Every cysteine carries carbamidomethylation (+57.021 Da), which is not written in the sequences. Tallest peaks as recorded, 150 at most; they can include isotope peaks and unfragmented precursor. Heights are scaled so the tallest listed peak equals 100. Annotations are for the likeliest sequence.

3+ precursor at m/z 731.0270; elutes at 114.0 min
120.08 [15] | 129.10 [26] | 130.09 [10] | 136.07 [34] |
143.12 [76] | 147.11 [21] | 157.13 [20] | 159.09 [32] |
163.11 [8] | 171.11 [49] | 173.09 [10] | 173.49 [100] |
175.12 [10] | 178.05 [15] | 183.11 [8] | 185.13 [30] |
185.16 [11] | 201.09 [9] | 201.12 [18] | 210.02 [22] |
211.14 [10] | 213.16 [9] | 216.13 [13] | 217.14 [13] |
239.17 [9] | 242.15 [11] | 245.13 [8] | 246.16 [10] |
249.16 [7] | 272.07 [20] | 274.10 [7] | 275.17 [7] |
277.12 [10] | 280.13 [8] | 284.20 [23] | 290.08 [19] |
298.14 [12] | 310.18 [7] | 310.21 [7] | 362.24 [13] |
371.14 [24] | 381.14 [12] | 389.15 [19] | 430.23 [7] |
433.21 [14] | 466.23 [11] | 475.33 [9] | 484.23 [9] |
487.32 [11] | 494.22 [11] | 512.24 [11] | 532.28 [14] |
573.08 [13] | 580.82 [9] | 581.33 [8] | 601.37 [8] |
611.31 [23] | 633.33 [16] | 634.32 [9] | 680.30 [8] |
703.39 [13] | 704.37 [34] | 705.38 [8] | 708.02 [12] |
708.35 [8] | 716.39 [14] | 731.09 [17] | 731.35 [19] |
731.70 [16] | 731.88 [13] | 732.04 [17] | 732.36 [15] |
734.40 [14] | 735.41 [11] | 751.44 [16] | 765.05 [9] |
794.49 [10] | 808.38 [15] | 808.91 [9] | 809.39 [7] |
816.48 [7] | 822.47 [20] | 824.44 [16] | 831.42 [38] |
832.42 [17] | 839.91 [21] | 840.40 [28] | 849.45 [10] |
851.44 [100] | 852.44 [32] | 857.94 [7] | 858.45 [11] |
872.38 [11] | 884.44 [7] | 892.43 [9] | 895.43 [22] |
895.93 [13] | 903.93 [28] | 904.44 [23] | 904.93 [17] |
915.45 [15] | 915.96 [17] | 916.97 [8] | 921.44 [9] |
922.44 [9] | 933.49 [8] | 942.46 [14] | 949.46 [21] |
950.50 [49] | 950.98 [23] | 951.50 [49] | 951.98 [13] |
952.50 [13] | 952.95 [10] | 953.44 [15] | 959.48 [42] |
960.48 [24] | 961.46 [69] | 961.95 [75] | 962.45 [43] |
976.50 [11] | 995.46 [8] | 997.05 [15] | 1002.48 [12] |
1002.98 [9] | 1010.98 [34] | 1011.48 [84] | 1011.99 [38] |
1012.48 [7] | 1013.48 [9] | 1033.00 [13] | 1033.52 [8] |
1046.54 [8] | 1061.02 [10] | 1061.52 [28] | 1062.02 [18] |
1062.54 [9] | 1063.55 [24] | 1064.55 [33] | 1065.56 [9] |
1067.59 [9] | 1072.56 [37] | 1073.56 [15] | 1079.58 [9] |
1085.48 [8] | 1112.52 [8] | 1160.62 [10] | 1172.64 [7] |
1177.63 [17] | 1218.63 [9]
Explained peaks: y1 at 147.11; y3 at 362.24; y4 at 475.33; y6 at 751.44; y7 at 822.47; y14^2+ at 839.91; y15^2+ at 903.93; y16^2+ at 961.46; y17^2+ at 1010.98; b2 at 171.11; y1-H2O at 129.10; y1-NH3 at 130.09; y6-NH3 at 734.40; y15-NH3^2+ at 895.43; y17-NH3^2+ at 1002.48; a2 at 143.12; imm. F at 120.08; imm. Y at 136.07; y6-NH3 iso1 at 735.41; y14^2+ iso1 at 840.40; y15-NH3^2+ iso1 at 895.93; y15^2+ iso1 at 904.44; y15^2+ iso2 at 904.93; y16^2+ iso1 at 961.95; y16^2+ iso2 at 962.45; y17-NH3^2+ iso1 at 1002.98
Top hit: GIVDQSQQAYQEAFEISKK with a sodium ion in place of a proton (+21.982 Da); the site is not settled
Certainty: fairly confident
Alternatives: none close
Protein's organism: Mus musculus | Neutral mass: 2190.059 Da

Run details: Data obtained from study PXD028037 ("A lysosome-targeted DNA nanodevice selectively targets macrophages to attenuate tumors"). Sampled organism(s): Mus musculus. Protein cleavage by trypsin. The measurements used Orbitrap Fusion Lumos as the mass spectrometer and HCD for fragmentation.